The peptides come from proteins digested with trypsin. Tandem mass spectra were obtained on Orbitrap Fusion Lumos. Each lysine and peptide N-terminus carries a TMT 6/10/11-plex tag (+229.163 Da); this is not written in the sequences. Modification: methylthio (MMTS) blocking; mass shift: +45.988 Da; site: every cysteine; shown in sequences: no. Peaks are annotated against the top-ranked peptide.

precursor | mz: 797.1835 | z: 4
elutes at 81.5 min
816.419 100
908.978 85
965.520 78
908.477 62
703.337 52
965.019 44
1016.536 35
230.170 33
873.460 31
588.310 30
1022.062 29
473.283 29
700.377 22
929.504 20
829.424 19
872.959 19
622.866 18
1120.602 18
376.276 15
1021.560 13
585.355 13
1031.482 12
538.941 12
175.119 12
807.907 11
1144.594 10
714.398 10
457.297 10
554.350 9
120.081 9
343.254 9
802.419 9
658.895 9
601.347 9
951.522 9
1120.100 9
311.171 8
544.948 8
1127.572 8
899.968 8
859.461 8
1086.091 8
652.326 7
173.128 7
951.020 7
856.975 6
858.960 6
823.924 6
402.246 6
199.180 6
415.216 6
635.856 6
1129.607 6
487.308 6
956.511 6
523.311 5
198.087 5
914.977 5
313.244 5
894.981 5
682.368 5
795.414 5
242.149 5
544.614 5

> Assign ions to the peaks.
175.119 is y1, 230.170 is whole tag, 242.149 is int. LQ, 343.254 is b1, 402.246 is y3, 457.297 is b2, 473.283 is y4, 487.308 is int. EK, 585.355 is b3, 588.310 is y5, 601.347 is int. NEK, 703.337 is y6, 714.398 is b4, 807.907 is b10-17^2, 816.419 is y7, 829.424 is b5, 872.959 is b11^2, 873.460 is b11^2 iso1, 899.968 is b12-17^2, 908.477 is b12^2, 908.978 is b12^2 iso1, 929.504 is y8, 956.511 is b13-17^2, 965.019 is b13^2, 965.520 is b13^2 iso1, 1016.536 is y9, 1021.560 is b14^2, 1022.062 is b14^2 iso1, 1031.482 is b7, 1120.100 is b16-18^2, 1120.602 is b16-17^2, 1127.572 is y10-17, 1144.594 is y10

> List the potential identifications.
LNQEDSDNEKIALLQSLLDDANLR (confidence 99%)